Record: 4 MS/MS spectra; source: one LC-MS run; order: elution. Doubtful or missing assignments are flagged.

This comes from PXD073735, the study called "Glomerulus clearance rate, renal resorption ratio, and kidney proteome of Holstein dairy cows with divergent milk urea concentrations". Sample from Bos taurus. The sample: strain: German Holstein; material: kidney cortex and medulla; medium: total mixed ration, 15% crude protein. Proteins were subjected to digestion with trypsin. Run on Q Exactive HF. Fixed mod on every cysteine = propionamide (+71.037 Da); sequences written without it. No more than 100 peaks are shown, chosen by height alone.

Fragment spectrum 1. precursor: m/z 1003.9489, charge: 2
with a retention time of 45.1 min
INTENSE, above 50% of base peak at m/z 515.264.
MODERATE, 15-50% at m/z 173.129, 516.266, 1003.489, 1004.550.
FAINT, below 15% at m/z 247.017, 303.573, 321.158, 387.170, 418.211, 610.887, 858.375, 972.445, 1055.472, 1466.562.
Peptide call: TVENGSDALM(ox)NLDDPPCK at M+1 [0.60]
Annotated peaks: {"173.129": "a2", "321.158": "y2", "418.211": "y3", "515.264": "y4", "516.266": "y4 isotope", "972.445": "y8"}

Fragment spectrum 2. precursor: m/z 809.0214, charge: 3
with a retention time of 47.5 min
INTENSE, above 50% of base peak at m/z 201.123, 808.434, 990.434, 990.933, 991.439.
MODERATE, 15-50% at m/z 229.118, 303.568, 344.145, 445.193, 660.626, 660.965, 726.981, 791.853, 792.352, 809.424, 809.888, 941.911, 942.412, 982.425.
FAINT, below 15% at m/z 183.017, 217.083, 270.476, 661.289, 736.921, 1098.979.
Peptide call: DLDTPGQDSETVFDTENDRNR at M+1 [0.90]
Annotated peaks: {"201.123": "a2", "217.083": "int(DT)", "229.118": "b2", "344.145": "b3", "445.193": "b4", "791.853": "y13^2", "792.352": "y13^2 isotope", "941.911": "y16^2", "942.412": "y16^2 isotope", "990.434": "y17^2", "990.933": "y17^2 isotope", "991.439": "y17^2 2nd isotope"}

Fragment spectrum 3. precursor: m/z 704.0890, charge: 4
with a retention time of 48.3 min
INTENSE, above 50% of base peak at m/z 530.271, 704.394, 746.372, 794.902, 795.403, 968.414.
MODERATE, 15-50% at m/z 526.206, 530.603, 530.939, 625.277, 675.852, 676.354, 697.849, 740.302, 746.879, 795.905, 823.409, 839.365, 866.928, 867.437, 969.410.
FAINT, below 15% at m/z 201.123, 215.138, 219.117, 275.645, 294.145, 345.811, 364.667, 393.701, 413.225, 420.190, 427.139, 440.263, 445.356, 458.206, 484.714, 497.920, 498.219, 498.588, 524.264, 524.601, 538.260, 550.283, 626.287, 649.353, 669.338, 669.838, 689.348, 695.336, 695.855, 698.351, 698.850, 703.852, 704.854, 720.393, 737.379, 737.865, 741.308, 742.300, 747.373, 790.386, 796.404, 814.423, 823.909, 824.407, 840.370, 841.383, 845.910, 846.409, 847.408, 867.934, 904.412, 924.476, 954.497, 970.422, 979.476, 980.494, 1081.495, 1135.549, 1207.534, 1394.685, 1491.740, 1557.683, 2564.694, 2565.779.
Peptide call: (fo)-NM(ox)HVVDVELSGPPGPTGQSFAVHTHR [0.85]
Annotated peaks: {"201.123": "int(LS)", "275.645": "y4^2", "413.225": "y3", "420.190": "b7^2", "427.139": "b3", "484.714": "b8^2", "497.920": "y14^3", "526.206": "b4", "530.271": "y15^3", "530.603": "y15^3 isotope", "530.939": "y15^3 2nd isotope", "538.260": "int(PGPTGQ)", "550.283": "y4", "625.277": "b5", "626.287": "b5 isotope", "649.353": "y5", "669.338": "y12^2", "669.838": "y12^2 isotope", "697.849": "y13^2", "698.351": "y13^2 isotope", "698.850": "y13^2 2nd isotope", "720.393": "y6", "737.865": "y14-NH3^2", "740.302": "b6", "741.308": "b6 isotope", "746.372": "y14^2", "746.879": "y14^2 isotope", "747.373": "y14^2 2nd isotope", "794.902": "y15^2", "795.403": "y15^2 isotope", "795.905": "y15^2 2nd isotope", "796.404": "y15^2 3rd isotope", "823.409": "y16^2", "823.909": "y16^2 isotope", "824.407": "y16^2 2nd isotope", "839.365": "b7", "840.370": "b7 isotope", "866.928": "y17^2", "867.437": "y17^2 isotope", "867.934": "y17^2 2nd isotope", "904.412": "b8-CH4SO", "954.497": "y8", "968.414": "b8", "969.410": "b8 isotope", "979.476": "y19-NH3^2", "1081.495": "b9", "1207.534": "b11-H2O", "1394.685": "y13", "1491.740": "y14"}

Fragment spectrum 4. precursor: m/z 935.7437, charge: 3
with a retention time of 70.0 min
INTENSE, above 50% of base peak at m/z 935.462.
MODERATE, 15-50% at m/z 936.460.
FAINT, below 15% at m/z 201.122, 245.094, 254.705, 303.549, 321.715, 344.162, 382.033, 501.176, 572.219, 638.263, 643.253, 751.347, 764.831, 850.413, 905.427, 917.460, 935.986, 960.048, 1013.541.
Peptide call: YDATMVEINPM(ox)VEDSDGAVLCMDAK at M+1 [0.30]; YDATM(ox)VEINPMVEDSDGAVLCMDAK at M+1 [0.30]
Annotated peaks for the leading candidate: {"201.122": "y2-NH3", "344.162": "int(PM(ox)V)", "638.263": "y5", "751.347": "y6", "850.413": "y7"}